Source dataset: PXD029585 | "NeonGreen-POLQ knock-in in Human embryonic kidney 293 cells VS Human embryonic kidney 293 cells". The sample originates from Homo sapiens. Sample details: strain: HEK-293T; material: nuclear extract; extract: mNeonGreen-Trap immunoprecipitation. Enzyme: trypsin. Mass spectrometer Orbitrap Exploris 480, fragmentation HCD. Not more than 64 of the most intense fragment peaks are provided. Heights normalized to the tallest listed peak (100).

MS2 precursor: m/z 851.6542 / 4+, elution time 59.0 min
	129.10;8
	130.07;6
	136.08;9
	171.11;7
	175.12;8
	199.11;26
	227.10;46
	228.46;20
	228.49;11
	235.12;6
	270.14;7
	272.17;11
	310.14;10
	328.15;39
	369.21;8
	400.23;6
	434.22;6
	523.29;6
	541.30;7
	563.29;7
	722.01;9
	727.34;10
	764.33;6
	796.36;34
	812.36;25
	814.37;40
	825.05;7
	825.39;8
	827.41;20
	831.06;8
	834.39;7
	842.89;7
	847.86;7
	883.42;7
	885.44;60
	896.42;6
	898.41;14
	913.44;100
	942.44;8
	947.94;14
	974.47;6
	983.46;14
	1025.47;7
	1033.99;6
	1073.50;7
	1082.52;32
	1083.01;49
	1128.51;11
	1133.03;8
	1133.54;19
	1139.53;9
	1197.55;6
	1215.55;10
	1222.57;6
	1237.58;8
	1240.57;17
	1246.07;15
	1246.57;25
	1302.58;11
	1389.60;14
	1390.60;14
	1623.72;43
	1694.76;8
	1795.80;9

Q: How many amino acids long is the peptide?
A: Residue count: 31.

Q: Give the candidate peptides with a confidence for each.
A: DSERAPASVPETPTAVTAPHSSSWDTYYQPR
P(correct): 0.99

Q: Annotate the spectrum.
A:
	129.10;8 ?
	130.07;6 ?
	136.08;9 imm Y
	171.11;7 internal-AV
	175.12;8 y1
	199.11;26 internal-TP
	227.10;46 internal-PE
	228.46;20 ?
	228.49;11 ?
	235.12;6 internal-PH
	270.14;7 internal-PTA
	272.17;11 y2
	310.14;10 internal-PET-H2O
	328.15;39 internal-PET
	369.21;8 internal-PTAV
	400.23;6 y3
	434.22;6 ?
	523.29;6 ?
	541.30;7 internal-PTAVTA
	563.29;7 y4
	722.01;9 y19^3
	727.34;10 b7
	764.33;6 ?
	796.36;34 b8-H2O
	812.36;25 y13^2
	814.37;40 b8
	825.05;7 ?
	825.39;8 ?
	827.41;20 y6
	831.06;8 y22^3
	834.39;7 ?
	842.89;7 ?
	847.86;7 ?
	883.42;7 ?
	885.44;60 a9
	896.42;6 b9-NH3
	898.41;14 y15^2
	913.44;100 b9
	942.44;8 y7
	947.94;14 y16^2
	974.47;6 ?
	983.46;14 y17^2
	1025.47;7 y18-NH3^2
	1033.99;6 y18^2
	1073.50;7 y19-H2O^2
	1082.52;32 y19^2
	1083.01;49 ?
	1128.51;11 y8
	1133.03;8 y20^2
	1133.54;19 y20^2 isotope
	1139.53;9 b11
	1197.55;6 y21^2
	1215.55;10 y9
	1222.57;6 b12-H2O
	1237.58;8 y22-NH3^2
	1240.57;17 b12
	1246.07;15 y22^2
	1246.57;25 y22^2 isotope
	1302.58;11 y10
	1389.60;14 y11
	1390.60;14 y11 isotope
	1623.72;43 y13
	1694.76;8 y14
	1795.80;9 y15

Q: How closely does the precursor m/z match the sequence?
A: The mass error is +3.6 ppm, as the calculated m/z is 851.6511.